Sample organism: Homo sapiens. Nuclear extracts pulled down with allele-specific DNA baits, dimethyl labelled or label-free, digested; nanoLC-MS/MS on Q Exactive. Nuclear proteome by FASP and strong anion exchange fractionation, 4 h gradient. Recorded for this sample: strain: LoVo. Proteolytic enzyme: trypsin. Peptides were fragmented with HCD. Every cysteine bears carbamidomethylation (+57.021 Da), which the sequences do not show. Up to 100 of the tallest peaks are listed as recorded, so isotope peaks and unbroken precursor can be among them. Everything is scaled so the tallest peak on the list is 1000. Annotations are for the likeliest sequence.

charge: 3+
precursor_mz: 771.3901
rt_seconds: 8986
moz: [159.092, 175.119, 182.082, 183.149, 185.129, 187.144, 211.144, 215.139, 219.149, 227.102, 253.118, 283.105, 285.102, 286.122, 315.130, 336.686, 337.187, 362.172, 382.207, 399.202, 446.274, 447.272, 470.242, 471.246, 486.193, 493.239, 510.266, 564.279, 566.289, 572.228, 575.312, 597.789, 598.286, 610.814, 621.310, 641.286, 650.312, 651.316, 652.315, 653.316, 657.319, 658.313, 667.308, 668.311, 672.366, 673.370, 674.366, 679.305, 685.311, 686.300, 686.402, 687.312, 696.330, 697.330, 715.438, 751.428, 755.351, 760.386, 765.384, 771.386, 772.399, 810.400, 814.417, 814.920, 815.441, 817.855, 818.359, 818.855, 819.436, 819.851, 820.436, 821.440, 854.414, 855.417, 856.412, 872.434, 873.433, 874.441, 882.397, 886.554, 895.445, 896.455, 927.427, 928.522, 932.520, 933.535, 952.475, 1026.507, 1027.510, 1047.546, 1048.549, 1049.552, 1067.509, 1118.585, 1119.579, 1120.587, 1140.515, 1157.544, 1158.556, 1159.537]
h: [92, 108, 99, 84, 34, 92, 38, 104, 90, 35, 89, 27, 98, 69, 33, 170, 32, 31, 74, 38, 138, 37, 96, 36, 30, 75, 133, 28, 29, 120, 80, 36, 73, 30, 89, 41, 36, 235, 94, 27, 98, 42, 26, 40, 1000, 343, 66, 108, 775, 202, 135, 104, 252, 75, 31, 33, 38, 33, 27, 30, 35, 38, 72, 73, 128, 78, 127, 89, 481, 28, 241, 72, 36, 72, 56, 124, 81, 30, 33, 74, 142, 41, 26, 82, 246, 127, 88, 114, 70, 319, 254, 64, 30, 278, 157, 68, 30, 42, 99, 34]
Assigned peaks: 175.119 -> y1+ +R, 446.274 -> y4+ +GTI, 575.312 -> y5+ +E, 672.366 -> y6+ +P, 336.686 -> y6++, 819.436 -> y7+ +F, 932.520 -> y8+ +L, 1047.546 -> y9+ +D, 1118.585 -> y10+ +A, 814.417 -> y15++, 285.102 -> b2+ +HM[Oxidation], 572.228 -> b4+ +TW, 685.311 -> b5+ +I, 895.445 -> b7+ +PL, 952.475 -> b8+ +G, 597.789 -> b10++ +NQ, 621.310 -> b5-CH4SO+, 667.308 -> b5-H2O+, 657.319 -> a5+, 765.384 -> p-H2O+++, 771.386 -> p+++, 183.149 -> internal IP-CO, 187.144 -> internal TI-CO, 211.144 -> internal IP, 215.139 -> internal TI, 227.102 -> internal PE, 315.130 -> internal QAD, 382.207 -> internal PLGN, 510.266 -> internal PLGNQ, 159.092 -> immonium W, 337.187 -> y6++ 13C, 673.370 -> y6+ 13C, 814.920 -> y15++ 13C, 820.436 -> y7+ 13C, 821.440 -> y7+ 13C2, 896.455 -> b7+ 13C, 1048.549 -> y9+ 13C, 1049.552 -> y9+ 13C2, 1119.579 -> y10+ 13C, 1120.587 -> y10+ 13C2
Top hit: HM[Oxidation]TWIPLGNQADLFPEGTIR
Posterior probability: 0.99
Other contenders: none
Chemical formula: C104H158N28O30S
Theoretical neutral mass: 2311.1419 Da
Precursor mass error: +2.8 ppm
Intensity explained: 61%
Bond coverage: 13 of 19
Species: Homo sapiens